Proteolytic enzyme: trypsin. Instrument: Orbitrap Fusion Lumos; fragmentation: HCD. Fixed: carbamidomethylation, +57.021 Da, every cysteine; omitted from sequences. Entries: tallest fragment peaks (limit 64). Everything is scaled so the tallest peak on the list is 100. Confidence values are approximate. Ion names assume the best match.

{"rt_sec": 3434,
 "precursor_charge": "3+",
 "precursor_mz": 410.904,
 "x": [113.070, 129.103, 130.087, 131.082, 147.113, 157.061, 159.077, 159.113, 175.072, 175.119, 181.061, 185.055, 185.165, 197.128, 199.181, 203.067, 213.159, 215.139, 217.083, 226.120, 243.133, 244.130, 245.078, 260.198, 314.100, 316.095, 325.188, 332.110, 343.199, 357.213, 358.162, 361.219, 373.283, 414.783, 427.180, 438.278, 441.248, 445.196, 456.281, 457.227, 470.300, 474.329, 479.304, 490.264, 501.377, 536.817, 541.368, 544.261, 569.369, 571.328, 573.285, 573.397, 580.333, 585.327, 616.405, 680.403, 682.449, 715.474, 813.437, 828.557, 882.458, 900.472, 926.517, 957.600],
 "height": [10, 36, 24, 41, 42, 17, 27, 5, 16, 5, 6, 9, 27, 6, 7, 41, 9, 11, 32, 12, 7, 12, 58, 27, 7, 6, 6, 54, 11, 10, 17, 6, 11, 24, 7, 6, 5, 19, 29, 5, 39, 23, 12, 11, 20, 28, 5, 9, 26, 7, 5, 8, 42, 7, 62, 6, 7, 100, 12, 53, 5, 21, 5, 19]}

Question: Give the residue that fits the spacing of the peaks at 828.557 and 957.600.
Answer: The residue mass of glutamate (E) is 129.043, which matches the gap of 129.043.

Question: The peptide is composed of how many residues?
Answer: Residues: 11.

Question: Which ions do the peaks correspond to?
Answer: 147.11 y1 +K, 260.20 y2 +I, 373.28 y3 +I, 501.38 y4 +K, 616.41 y5 +D, 715.47 y6 +V, 828.56 y7 +L, 414.78 y7++, 957.60 y8 +E, 479.30 y8++, 536.82 y9++ +D, 580.33 y10++ +S, 159.08 b2 +AS, 129.10 y1-H2O, 130.09 y1-NH3, 470.30 y8-H2O++, 571.33 y10-H2O++, 131.08 a2, 175.07 int. SD-CO, 185.06 int. SD-H2O, 185.17 int. LV-CO, 203.07 int. SD, 213.16 int. LV, 215.14 int. EL-CO, 217.08 int. DE-CO, 243.13 int. EL, 244.13 int. DK, 245.08 int. DE, 314.10 int. SDE-H2O, 332.11 int. SDE, 343.20 int. VDK, 357.21 int. DKI, 358.16 int. DEL, 445.20 int. SDEL, 456.28 int. LVDK, 457.23 int. DELV

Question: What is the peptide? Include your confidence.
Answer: ASDELVDKIIK
Probability correct: 99%

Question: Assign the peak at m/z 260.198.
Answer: Ion y2 is the peak at m/z 260.198: the last 2 residues (IK), charge 1+.